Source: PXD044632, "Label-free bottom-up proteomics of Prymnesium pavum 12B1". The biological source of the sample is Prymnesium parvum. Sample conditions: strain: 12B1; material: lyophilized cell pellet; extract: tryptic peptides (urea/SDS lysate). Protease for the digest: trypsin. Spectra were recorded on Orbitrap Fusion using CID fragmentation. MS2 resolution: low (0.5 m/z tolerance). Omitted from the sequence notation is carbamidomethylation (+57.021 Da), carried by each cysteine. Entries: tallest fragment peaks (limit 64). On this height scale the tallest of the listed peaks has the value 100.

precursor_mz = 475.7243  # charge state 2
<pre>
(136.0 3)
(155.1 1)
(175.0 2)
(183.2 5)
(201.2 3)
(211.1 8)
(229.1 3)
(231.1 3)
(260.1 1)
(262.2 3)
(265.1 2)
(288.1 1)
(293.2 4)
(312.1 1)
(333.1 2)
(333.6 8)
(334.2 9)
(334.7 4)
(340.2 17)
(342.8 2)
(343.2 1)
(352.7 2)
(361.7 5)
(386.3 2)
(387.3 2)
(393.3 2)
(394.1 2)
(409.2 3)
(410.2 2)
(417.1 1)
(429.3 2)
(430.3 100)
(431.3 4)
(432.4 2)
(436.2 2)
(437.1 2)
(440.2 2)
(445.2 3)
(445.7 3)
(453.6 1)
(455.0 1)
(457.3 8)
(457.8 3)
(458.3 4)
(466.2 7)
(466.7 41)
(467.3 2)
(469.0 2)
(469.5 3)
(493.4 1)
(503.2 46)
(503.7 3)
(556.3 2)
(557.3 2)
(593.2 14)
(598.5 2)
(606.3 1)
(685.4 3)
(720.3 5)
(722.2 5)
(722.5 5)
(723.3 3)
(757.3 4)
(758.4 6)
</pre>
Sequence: EVEYPADK
Confidence: 0.99
Modifications: none | Formula: C42H63N9O16 | Calculated monoisotopic mass: 949.4393 Da | Matched intensity: 63% | Backbone bonds with an ion: 4 of 7 | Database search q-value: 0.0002 | From protein: Cyclic nucleotide-binding domain-containing protein (AB1Y20_006980, A0AB34J013) | Neutral mass: 949.434 Da
Interpreted peaks: {"y(2)": 262.2, "y(4)": 430.3, "y(5)": 593.2, "y(6)": 722.5, "b(2)": 229.1, "b(2)-H2O": 211.1, "b(3)-H2O": 340.2, "b(4)-H2O": 503.2, "a(2)": 201.2, "parent-H2O++": 466.7, "immonium Y": 136.0, "y(4) M+1": 431.3, "y(6) M+1": 723.3}